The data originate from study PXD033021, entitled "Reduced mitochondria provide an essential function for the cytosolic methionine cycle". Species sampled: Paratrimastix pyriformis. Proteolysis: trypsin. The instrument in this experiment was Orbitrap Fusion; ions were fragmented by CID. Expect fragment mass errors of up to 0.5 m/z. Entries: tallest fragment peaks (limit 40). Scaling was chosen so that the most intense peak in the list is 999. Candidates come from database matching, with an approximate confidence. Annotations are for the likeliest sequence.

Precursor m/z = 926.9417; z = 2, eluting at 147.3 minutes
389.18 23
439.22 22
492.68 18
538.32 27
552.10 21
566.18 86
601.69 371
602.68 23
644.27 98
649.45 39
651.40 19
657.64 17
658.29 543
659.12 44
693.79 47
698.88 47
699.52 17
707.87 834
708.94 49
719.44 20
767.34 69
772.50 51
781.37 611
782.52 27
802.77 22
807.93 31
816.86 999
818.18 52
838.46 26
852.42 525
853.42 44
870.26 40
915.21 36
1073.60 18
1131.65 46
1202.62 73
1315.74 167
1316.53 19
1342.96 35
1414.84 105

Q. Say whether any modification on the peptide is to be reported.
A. Yes. To report: a TMT 6/10/11-plex tag on the N-terminus.

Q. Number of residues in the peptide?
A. Residues: 15.

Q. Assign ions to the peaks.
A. y4 at 439.22, y5 at 538.32, b8 2+ at 566.18, b9 2+ at 601.69, y6 at 651.40, b10 2+ at 658.29, b11 2+ at 707.87, b12 2+ at 781.37, b13 2+ at 816.86, b6-H2O at 852.42, b6-H2O isotope at 853.42, b8 at 1131.65, b9 at 1202.62, b10 at 1315.74, b11 at 1414.84

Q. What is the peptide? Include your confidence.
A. [+229.1629]-ADSHDDNFAIVFAAM
Posterior probability: 99%

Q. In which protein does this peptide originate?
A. Vacuolar proton pump subunit B (PAPYR_10012, A0ABQ8U8N5), residues 177 to 191.

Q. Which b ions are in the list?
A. b8, b9, b10, b11, b12 and b13.

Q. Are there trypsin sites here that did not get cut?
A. No.

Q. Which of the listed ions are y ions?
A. y4, y5 and y6.